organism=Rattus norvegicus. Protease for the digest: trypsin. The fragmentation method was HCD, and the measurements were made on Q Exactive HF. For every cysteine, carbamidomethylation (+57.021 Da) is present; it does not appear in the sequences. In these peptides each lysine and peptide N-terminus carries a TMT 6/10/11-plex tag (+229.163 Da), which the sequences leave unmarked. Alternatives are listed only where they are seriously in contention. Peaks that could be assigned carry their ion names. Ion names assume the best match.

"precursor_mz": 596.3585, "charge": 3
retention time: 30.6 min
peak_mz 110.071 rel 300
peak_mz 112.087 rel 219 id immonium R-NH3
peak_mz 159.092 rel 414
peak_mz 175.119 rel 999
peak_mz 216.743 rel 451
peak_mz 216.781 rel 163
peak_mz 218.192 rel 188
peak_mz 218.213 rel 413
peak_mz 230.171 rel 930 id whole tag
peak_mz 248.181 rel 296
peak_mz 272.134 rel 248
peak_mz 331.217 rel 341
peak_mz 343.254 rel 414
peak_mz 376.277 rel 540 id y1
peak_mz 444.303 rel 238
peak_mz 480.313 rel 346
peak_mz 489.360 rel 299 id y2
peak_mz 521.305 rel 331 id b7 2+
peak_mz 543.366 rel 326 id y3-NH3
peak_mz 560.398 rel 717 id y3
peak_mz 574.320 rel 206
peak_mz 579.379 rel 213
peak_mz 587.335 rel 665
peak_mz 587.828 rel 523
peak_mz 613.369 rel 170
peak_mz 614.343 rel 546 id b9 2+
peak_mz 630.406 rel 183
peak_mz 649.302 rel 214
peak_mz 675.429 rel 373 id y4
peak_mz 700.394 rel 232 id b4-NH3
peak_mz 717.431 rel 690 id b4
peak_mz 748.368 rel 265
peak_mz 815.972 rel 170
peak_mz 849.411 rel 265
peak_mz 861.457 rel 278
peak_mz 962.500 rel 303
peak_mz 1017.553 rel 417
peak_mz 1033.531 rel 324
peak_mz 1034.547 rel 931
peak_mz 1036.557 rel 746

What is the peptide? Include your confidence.
RPYAPINAN(deam)AIK (almost certain, 99%)

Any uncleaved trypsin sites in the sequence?
It has none.

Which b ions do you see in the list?
b4, b7 and b9.

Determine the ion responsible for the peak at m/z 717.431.
m/z 717.431 represents b4, namely the first 4 residues (RPYA), charge 1+.